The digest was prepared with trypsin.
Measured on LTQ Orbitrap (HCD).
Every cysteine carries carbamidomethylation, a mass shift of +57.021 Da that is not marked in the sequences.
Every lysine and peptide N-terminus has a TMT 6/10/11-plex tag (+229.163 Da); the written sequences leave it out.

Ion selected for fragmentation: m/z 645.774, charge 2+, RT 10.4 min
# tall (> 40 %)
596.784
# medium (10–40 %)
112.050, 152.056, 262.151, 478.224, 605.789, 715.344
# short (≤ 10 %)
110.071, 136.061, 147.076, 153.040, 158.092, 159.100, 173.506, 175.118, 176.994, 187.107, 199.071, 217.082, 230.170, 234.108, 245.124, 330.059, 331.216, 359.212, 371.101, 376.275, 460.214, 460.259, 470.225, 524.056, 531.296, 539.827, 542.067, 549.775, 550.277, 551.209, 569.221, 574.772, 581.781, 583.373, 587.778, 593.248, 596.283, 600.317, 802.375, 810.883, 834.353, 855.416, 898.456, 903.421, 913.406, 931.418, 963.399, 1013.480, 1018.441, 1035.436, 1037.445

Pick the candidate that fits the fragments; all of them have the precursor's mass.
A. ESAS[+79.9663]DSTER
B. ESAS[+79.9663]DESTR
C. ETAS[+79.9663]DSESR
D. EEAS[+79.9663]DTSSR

C
Matched fragment ions of the b and y series: 2 for A, 2 for B, 7 for C and 3 for D.

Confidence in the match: firm
Matched peaks:
ion	m/z
y1	175.118
y2	262.151
y4	478.224
y5	593.248
b1	359.212
b2	460.259
b3	531.296
y1-NH3	158.092
y2-NH3	245.124
y4-H2O	460.214
y8-H3PO4	834.353
b4-H3PO4	600.317
b5-H3PO4	715.344
b6-H3PO4	802.375
b7-H3PO4	931.418
b8-H3PO4	1018.441
a1	331.216
p-H3PO4^2	596.784
SE-H2O internal	199.071
SE internal	217.082
whole tag	230.170